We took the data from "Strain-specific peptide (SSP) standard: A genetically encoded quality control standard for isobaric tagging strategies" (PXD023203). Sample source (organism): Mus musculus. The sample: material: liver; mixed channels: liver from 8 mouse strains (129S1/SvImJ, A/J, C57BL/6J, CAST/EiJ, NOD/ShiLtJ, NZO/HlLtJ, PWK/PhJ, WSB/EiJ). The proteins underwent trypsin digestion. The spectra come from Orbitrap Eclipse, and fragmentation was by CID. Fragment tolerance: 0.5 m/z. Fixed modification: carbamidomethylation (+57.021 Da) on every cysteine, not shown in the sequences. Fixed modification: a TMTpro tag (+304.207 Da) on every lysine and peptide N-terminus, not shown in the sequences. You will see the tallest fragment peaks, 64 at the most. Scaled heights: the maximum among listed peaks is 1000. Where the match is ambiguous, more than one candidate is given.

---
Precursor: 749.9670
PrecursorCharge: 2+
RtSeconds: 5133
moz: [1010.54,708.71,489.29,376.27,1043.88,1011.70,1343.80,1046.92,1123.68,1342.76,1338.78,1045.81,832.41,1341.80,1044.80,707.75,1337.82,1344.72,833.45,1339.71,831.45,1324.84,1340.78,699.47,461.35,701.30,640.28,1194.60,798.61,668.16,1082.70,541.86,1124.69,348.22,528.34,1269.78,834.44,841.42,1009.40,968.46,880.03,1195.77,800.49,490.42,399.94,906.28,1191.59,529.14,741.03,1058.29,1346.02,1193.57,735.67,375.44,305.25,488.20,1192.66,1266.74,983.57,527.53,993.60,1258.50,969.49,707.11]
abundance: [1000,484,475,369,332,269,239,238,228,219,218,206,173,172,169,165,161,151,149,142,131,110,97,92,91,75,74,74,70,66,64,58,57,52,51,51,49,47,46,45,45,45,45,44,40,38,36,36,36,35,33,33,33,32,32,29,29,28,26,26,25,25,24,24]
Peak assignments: 1010.54 = y9 | 489.29 = b2 | 376.27 = b1 | 1011.70 = y9 isotope | 1123.68 = y10 | 1324.84 = b10 | 699.47 = b4 | 461.35 = a2 | 701.30 = y6 | 798.61 = b5 | 1082.70 = b8 | 1124.69 = y10 isotope | 348.22 = a1 | 1195.77 = b9 | 800.49 = y7 | 490.42 = b2 isotope | 741.03 = precursor-H2O++ | 983.57 = b7 | 993.60 = y9-NH3
Best match: AIPIVGQVLER (confidence 99%)
Modified residues: only the fixed ones | Chemical formula: C62[13C]7H120N16[15N]2O18 | Calculated monoisotopic mass: 1497.9204 Da | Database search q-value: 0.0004 | Protein: Microsomal triglyceride transfer protein large subunit (Mttp, O08601) | Position in protein: 286-296 | Neutral mass: 1497.919 Da | Order not fixed by the main ion series: P3-I4, G6-Q7